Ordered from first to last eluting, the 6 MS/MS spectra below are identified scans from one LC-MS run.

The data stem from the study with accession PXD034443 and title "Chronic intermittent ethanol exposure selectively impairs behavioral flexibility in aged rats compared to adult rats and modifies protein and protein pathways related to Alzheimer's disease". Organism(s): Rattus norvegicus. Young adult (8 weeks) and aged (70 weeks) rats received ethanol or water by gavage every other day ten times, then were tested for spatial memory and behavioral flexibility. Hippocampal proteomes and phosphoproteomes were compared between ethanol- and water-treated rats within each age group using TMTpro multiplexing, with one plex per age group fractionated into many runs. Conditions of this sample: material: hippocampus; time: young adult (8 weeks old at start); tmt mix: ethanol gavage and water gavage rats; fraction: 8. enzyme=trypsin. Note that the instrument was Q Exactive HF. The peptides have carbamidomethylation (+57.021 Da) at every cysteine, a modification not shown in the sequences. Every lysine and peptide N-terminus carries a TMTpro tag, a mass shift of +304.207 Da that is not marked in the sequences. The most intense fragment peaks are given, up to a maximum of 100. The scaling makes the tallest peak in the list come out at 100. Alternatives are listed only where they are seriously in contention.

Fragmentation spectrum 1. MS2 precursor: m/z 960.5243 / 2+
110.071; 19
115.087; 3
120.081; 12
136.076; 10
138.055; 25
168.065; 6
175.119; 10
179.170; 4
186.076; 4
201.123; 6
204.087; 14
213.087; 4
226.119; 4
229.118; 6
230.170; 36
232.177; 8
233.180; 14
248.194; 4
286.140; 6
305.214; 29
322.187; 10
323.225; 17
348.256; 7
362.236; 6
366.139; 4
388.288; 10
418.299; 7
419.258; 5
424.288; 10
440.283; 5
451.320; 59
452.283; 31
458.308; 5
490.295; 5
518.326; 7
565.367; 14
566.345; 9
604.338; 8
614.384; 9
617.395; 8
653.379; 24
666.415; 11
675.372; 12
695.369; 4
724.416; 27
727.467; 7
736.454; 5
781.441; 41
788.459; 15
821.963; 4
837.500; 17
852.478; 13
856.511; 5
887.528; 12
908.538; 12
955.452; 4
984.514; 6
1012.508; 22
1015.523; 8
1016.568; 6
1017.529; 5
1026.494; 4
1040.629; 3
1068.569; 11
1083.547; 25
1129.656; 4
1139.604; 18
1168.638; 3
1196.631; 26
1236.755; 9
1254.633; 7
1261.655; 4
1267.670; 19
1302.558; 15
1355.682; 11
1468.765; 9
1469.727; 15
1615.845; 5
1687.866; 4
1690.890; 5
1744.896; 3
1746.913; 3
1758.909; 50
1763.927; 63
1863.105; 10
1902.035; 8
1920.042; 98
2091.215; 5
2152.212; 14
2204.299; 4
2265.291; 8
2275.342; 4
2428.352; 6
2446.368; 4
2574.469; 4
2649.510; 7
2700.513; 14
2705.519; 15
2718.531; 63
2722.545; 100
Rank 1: FLTDACALASDK (0.99)
Explained intensity: 41%
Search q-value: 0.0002
Assignments: 451.32 is y1 +K, 566.35 is y2 +D, 653.38 is y3 +S, 724.42 is y4 +A, 837.50 is y5 +L, 908.54 is y6 +A, 1068.57 is y7 +C, 1139.60 is y8 +A, 1254.63 is y9 +D, 1355.68 is y10 +T, 1468.77 is y11 +L, 452.28 is b1 +F, 565.37 is b2 +L, 666.42 is b3 +T, 781.44 is b4 +D, 852.48 is b5 +A, 1012.51 is b6 +C, 1083.55 is b7 +A, 1196.63 is b8 +L, 1267.67 is b9 +A, 1469.73 is b11 +SD, 424.29 is a1, 984.51 is a6, 1168.64 is a8, 1920.04 is p, 120.08 is imm. F, 305.21 is tag ion

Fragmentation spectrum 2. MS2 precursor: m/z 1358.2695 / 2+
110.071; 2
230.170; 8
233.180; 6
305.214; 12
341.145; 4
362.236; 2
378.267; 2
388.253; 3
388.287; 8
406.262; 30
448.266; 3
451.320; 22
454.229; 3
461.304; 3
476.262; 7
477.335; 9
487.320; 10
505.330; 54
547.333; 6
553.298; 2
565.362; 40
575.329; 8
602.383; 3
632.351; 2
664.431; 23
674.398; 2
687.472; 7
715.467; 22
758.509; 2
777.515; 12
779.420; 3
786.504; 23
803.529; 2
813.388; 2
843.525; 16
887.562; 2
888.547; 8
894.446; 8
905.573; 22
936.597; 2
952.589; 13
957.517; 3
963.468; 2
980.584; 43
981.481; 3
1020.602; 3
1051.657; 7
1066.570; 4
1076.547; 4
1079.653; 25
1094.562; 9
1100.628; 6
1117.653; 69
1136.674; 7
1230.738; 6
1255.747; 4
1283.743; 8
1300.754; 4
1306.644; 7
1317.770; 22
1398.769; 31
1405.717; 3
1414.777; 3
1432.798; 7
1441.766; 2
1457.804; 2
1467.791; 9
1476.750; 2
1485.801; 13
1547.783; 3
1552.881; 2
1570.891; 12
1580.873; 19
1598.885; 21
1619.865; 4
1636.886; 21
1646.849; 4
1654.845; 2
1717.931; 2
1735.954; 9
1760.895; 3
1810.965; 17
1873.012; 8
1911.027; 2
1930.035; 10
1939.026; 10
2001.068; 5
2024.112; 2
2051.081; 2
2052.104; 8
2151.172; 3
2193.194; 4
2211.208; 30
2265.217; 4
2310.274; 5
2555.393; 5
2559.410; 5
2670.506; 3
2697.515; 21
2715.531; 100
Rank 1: TVPLAGHVGFDSLPDQLVNK (0.99)
Explained intensity: 86%
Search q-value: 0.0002
Assignments: 451.32 is y1 +K, 565.36 is y2 +N, 664.43 is y3 +V, 777.52 is y4 +L, 905.57 is y5 +Q, 1020.60 is y6 +D, 1117.65 is y7 +P, 1230.74 is y8 +L, 1317.77 is y9 +S, 1432.80 is y10 +D, 1636.89 is y12 +GF, 1735.95 is y13 +V, 1873.01 is y14 +H, 1930.04 is y15 +G, 2001.07 is y16 +A, 2211.21 is y18 +PL, 2310.27 is y19 +V, 406.26 is b1 +T, 505.33 is b2 +V, 602.38 is b3 +P, 715.47 is b4 +L, 786.50 is b5 +A, 843.53 is b6 +G, 980.58 is b7 +H, 1079.65 is b8 +V, 1136.67 is b9 +G, 1283.74 is b10 +F, 1398.77 is b11 +D, 1485.80 is b12 +S, 1598.89 is b13 +L, 1810.97 is b15 +PD, 1939.03 is b16 +Q, 2052.10 is b17 +L, 2151.17 is b18 +V, 2265.22 is b19 +N, 888.55 is y5-NH3, 1100.63 is y7-NH3, 1300.75 is y9-NH3, 1414.78 is y10-H2O, 1619.87 is y12-NH3, 1717.93 is y13-H2O, 2193.19 is y18-H2O, 487.32 is b2-H2O, 1467.79 is b12-H2O, 1580.87 is b13-H2O, 378.27 is a1, 477.34 is a2, 687.47 is a4, 758.51 is a5, 952.59 is a7, 1051.66 is a8, 1255.75 is a10, 1457.80 is a12, 1570.89 is a13, 1911.03 is a16, 2024.11 is a17, 2715.53 is p, 341.15 is internal PDQ, 454.23 is internal LPDQ, 476.26 is internal PLAGH, 553.30 is internal PDQLV, 575.33 is internal PLAGHV, 110.07 is imm. H, 305.21 is tag ion

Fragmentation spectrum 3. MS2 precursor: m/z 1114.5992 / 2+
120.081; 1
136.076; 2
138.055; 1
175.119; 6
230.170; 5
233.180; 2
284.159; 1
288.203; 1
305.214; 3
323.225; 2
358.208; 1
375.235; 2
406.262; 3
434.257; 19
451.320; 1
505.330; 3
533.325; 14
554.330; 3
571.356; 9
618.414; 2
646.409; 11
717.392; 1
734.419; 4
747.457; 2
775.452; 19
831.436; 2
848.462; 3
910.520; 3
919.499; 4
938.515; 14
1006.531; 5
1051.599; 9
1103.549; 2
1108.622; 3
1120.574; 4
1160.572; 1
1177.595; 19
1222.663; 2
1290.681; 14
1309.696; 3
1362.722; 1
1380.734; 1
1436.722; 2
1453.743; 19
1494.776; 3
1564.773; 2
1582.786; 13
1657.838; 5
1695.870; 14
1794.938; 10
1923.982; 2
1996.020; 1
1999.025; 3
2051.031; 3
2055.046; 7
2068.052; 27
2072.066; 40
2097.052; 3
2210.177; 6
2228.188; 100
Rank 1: EVLEYLGNSANYPVSIR (0.99)
Explained intensity: 78%
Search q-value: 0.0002
Assignments: 175.12 is y1 +R, 288.20 is y2 +I, 375.24 is y3 +S, 571.36 is y5 +PV, 734.42 is y6 +Y, 848.46 is y7 +N, 919.50 is y8 +A, 1006.53 is y9 +S, 1120.57 is y10 +N, 1177.60 is y11 +G, 1290.68 is y12 +L, 1453.74 is y13 +Y, 1582.79 is y14 +E, 1695.87 is y15 +L, 1794.94 is y16 +V, 434.26 is b1 +E, 533.33 is b2 +V, 646.41 is b3 +L, 775.45 is b4 +E, 938.52 is b5 +Y, 1051.60 is b6 +L, 1108.62 is b7 +G, 1222.66 is b8 +N, 1309.70 is b9 +S, 1380.73 is b10 +A, 1494.78 is b11 +N, 1657.84 is b12 +Y, 358.21 is y3-NH3, 554.33 is y5-NH3, 717.39 is y6-NH3, 831.44 is y7-NH3, 1103.55 is y10-NH3, 1160.57 is y11-NH3, 1436.72 is y13-NH3, 1564.77 is y14-H2O, 1362.72 is b10-H2O, 1923.98 is b15-NH3, 406.26 is a1, 505.33 is a2, 618.41 is a3, 747.46 is a4, 910.52 is a5, 2228.19 is p, 284.16 is internal PVS, 136.08 is imm. Y, 305.21 is tag ion

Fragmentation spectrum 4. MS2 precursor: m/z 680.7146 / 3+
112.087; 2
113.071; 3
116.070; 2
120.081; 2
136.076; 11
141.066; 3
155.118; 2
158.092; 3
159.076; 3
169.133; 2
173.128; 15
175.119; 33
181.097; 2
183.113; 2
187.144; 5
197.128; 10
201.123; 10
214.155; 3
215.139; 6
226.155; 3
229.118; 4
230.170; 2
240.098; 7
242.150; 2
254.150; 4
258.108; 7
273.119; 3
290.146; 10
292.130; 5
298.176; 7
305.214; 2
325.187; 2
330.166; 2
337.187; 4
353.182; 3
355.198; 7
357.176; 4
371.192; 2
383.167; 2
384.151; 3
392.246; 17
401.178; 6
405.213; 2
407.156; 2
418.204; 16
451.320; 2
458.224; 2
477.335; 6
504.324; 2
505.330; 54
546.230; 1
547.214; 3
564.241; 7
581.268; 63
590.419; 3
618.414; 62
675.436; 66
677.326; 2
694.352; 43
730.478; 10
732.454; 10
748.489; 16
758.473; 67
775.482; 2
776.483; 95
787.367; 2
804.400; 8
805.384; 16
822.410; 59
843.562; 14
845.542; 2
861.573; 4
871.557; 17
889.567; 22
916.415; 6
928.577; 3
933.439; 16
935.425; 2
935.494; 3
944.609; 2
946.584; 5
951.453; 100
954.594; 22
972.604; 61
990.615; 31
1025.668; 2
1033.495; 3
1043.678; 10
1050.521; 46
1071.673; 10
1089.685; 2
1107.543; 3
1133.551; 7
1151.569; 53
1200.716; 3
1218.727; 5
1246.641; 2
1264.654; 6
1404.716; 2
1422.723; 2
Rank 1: SILGTLTVEQIYQDR (0.99)
Explained intensity: 88%
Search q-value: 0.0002
Assignments: 175.12 is y1 +R, 290.15 is y2 +D, 418.20 is y3 +Q, 581.27 is y4 +Y, 694.35 is y5 +I, 822.41 is y6 +Q, 951.45 is y7 +E, 1050.52 is y8 +V, 1151.57 is y9 +T, 1264.65 is y10 +L, 1422.72 is y12 +GT, 392.25 is b1 +S, 505.33 is b2 +I, 618.41 is b3 +L, 675.44 is b4 +G, 776.48 is b5 +T, 889.57 is b6 +L, 990.62 is b7 +T, 1089.69 is b8 +V, 1218.73 is b9 +E, 158.09 is y1-NH3, 273.12 is y2-NH3, 401.18 is y3-NH3, 564.24 is y4-NH3, 677.33 is y5-NH3, 804.40 is y6-H2O, 805.38 is y6-NH3, 933.44 is y7-H2O, 1033.50 is y8-NH3, 1133.55 is y9-H2O, 1246.64 is y10-H2O, 1404.72 is y12-H2O, 758.47 is b5-H2O, 871.56 is b6-H2O, 972.60 is b7-H2O, 1071.67 is b8-H2O, 1200.72 is b9-H2O, 477.34 is a2, 590.42 is a3, 748.49 is a5, 861.57 is a6, 141.07 is internal GT-H2O, 159.08 is internal GT, 173.13 is internal TV-CO, 183.11 is internal TV-H2O, 187.14 is internal TL-CO, 197.13 is internal TL-H2O, 201.12 is internal TV, 214.16 is internal QI-CO, 215.14 is internal TL, 229.12 is internal VE, 240.10 is internal EQ-H2O, 242.15 is internal QI, 258.11 is internal EQ, 292.13 is internal YQ, 330.17 is internal TVE, 353.18 is internal EQI-H2O, 357.18 is internal VEQ, 371.19 is internal EQI, 405.21 is internal QIY, 407.16 is internal YQD, 458.22 is internal TVEQ, 112.09 is imm. R-NH3, 136.08 is imm. Y, 305.21 is tag ion

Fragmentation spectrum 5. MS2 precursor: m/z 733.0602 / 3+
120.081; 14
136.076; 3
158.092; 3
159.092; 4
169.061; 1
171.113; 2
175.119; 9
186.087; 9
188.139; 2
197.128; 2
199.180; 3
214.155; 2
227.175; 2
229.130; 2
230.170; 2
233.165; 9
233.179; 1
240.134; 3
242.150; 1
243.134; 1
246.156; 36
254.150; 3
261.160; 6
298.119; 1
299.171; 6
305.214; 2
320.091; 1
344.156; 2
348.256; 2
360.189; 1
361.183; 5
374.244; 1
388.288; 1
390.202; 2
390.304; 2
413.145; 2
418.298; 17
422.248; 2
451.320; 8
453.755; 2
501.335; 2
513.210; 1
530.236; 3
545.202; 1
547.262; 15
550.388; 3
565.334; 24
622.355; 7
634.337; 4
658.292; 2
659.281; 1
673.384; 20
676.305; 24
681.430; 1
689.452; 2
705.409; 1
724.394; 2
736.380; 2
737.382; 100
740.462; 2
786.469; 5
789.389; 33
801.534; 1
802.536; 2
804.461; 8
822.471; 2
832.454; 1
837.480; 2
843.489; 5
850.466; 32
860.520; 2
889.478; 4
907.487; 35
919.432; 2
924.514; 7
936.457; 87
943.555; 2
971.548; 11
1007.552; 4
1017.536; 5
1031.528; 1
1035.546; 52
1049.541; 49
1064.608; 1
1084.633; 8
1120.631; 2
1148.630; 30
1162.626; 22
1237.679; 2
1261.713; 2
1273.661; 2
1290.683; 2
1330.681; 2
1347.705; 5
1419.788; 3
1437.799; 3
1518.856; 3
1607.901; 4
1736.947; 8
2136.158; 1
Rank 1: LM(ox)GDLGQLIFLEWDAR (0.99)
Explained intensity: 88%
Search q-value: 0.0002
Assignments: 175.12 is y1 +R, 246.16 is y2 +A, 361.18 is y3 +D, 547.26 is y4 +W, 676.31 is y5 +E, 789.39 is y6 +L, 936.46 is y7 +F, 1049.54 is y8 +I, 1162.63 is y9 +L, 1290.68 is y10 +Q, 1347.71 is y11 +G, 418.30 is b1 +L, 565.33 is b2 +M(ox), 622.36 is b3 +G, 737.38 is b4 +D, 850.47 is b5 +L, 907.49 is b6 +G, 1035.55 is b7 +Q, 1148.63 is b8 +L, 1261.71 is b9 +I, 158.09 is y1-NH3, 229.13 is y2-NH3, 344.16 is y3-NH3, 530.24 is y4-NH3, 658.29 is y5-H2O, 659.28 is y5-NH3, 919.43 is y7-NH3, 1031.53 is y8-H2O, 1273.66 is y10-NH3, 1330.68 is y11-NH3, 501.34 is b2-CH4SO, 673.38 is b4-CH4SO, 786.47 is b5-CH4SO, 832.45 is b5-H2O, 843.49 is b6-CH4SO, 889.48 is b6-H2O, 971.55 is b7-CH4SO, 1017.54 is b7-H2O, 1084.63 is b8-CH4SO, 390.30 is a1, 822.47 is a5, 1007.55 is a7, 1120.63 is a8, 171.11 is internal LG, 186.09 is internal GQ, 199.18 is internal LI-CO, 214.16 is internal QL-CO, 227.18 is internal LI, 233.17 is internal IF-CO, 242.15 is internal QL, 243.13 is internal LE, 261.16 is internal IF, 299.17 is internal LGQ, 320.09 is internal M(ox)GD, 374.24 is internal LIF, 390.20 is internal FLE, 120.08 is imm. F, 159.09 is imm. W, 305.21 is tag ion

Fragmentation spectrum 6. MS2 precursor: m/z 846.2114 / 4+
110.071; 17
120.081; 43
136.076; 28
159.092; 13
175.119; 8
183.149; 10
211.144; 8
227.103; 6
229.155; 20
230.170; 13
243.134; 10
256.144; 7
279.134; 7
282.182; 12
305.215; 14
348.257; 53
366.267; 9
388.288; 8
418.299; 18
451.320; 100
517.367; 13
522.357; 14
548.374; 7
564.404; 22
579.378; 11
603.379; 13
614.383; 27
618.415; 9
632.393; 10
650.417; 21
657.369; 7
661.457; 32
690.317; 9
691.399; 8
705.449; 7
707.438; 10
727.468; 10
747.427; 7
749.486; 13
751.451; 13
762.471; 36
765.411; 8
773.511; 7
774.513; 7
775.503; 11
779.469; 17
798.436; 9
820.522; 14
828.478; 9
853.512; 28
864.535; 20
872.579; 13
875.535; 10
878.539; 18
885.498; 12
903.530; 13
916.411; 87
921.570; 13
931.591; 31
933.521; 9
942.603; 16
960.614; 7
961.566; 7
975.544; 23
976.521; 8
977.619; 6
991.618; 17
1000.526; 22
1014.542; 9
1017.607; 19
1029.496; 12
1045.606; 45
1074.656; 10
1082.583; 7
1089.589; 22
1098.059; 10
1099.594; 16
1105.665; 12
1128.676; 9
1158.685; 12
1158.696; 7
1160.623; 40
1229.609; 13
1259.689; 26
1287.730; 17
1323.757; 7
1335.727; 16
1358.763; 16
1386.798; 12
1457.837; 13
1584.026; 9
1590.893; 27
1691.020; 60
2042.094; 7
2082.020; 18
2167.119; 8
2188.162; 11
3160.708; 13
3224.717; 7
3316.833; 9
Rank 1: LVTSGPWLEVAPIALSDVSIIPESADANGR (0.99)
Explained intensity: 22%
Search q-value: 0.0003
Assignments: 175.12 is y1 +R, 690.32 is y7, 916.41 is y9 +PE, 1029.50 is y10 +I, 1229.61 is y12 +SI, 418.30 is b1 +L, 517.37 is b2 +V, 618.42 is b3 +T, 705.45 is b4 +S, 762.47 is b5 +G, 1045.61 is b7 +PW, 1158.69 is b8 +L, 1287.73 is b9 +E, 1386.80 is b10 +V, 1457.84 is b11 +A, 1017.61 is a7, 282.18 is internal API, 159.09 is imm. W, 305.22 is tag ion